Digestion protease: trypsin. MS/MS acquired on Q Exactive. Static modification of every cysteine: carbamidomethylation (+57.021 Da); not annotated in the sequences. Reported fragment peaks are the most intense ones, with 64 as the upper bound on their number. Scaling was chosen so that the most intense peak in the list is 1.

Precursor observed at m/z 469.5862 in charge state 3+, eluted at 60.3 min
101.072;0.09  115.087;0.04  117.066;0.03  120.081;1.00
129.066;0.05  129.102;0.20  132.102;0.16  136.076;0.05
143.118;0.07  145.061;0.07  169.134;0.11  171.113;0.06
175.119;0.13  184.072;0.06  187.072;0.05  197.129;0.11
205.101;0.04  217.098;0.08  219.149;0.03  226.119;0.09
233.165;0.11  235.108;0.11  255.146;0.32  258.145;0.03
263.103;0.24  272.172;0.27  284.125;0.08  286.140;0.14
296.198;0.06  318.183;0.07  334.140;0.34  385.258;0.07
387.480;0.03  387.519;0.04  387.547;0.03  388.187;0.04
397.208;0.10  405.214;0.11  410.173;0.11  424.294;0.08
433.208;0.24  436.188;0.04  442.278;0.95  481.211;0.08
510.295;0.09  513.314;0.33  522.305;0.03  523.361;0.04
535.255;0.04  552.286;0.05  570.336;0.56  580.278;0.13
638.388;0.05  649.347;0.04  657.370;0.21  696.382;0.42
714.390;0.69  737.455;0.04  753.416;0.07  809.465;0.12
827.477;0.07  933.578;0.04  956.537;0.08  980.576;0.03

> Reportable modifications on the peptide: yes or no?
Negative.

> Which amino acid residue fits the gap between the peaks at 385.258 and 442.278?
It works out to 57.020, which fits glycine (G) (residue mass 57.021).

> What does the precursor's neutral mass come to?
The expression (m/z − 1.00728) × 3 evaluates to 1405.737 Da.

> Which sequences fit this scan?
FDAVFIGSGAGLPR (99%)

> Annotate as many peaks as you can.
- 101.072: int GA-CO
- 117.066: int GS-CO
- 120.081: immonium F
- 129.066: int GA
- 143.118: int AV-CO
- 145.061: int GS
- 171.113: int AV
- 175.119: y(1)
- 187.072: int DA
- 235.108: a(2)
- 255.146: y(2)-NH3
- 258.145: int IGS
- 263.103: b(2)
- 272.172: y(2)
- 286.140: int DAV
- 318.183: int AVF
- 334.140: b(3)
- 385.258: y(3)
- 405.214: a(4)
- 433.208: b(4)
- 442.278: y(4)
- 513.314: y(5)
- 552.286: a(5)
- 570.336: y(6)
- 580.278: b(5)
- 657.370: y(7)
- 696.382: y(8)-H2O
- 714.390: y(8)
- 809.465: y(9)-H2O
- 827.477: y(9)
- 956.537: y(10)-H2O

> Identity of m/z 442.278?
Peak m/z 442.278 -> y(4): the last 4 residues (GLPR), charge 1+.

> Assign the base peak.
The ion immonium F gives the peak at m/z 120.081; it corresponds to the immonium ion of phenylalanine.

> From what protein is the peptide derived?
NADPH-dependent glutamate synthase (sudA, A0A0B7GTF1, Treponema phagedenis), residues 265 to 278.